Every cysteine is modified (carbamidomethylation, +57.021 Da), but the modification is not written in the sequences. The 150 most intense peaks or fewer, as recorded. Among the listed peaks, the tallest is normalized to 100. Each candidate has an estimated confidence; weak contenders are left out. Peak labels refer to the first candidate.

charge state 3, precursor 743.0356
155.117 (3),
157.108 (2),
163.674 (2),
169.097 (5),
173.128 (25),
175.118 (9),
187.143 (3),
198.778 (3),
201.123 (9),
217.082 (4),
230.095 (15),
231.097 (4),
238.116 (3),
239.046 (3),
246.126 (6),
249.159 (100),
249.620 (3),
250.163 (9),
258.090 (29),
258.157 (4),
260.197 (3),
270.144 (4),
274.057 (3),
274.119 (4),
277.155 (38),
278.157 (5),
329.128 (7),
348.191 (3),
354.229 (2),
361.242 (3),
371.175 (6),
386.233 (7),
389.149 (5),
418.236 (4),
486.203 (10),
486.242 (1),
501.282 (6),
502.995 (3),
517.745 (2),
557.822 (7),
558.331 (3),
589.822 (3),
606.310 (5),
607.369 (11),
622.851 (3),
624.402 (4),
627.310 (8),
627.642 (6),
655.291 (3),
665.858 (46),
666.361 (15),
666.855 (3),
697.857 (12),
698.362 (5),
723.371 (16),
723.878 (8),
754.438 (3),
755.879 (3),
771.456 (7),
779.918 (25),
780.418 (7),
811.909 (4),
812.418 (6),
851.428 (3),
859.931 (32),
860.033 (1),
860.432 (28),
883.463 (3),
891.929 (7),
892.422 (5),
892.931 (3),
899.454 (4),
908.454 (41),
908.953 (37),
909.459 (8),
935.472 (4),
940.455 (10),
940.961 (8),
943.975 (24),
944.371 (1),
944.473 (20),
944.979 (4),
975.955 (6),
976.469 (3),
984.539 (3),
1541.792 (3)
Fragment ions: y1 +R (175.118), y6^2 (418.236), y9^2 +LTE (589.822), y11^2 +SE (697.857), y13^2 +LD (811.909), y14^2 +C (891.929), y15^2 +P (940.455), y15^3 (627.310), b2 +YI (277.155), b3 +A (348.191), y1-18 (157.108), y2-64 (258.157), y6-64 (771.456), y6-64^2 (386.233), y9-64^2 (557.822), y11-64^2 (665.858), y13-64^2 (779.918), y14-64^2 (859.931), y15-64^2 (908.454), a2 (249.159), internal-APC (329.128), internal-PCL (371.175), internal-CLD (389.149), internal-PCLD (486.203), a2 isotope (250.163), b2 isotope (278.157), y15^3 isotope (627.642), y11-64^2 isotope (666.361), y11^2 isotope (698.362), y13-64^2 isotope (780.418), y13^2 isotope (812.418), y14-64^2 isotope (860.432), y15-64^2 isotope (908.953), y15-64^2 2nd isotope (909.459), y15^2 isotope (940.961)
ID: YIAPCLDSELTEFPLRM[Oxidation]R (prob. 90%)
Mods: oxidation on M17
Chemical formula: C98H155N25O30S2
Precursor mass error: +1.6 ppm
Share of listed intensity explained: 64%
Backbone bonds with an ion: 8 of 17
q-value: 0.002
Neutral mass: 2226.085 Da

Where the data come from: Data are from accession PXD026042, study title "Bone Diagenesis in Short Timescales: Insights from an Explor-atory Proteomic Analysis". The sample is from Rattus rattus. The sample: material: limb bone; extract: acid-insoluble guanidine hydrochloride extract. Enzymatic digestion was performed using trypsin. Instrument for these spectra: Q Exactive HF.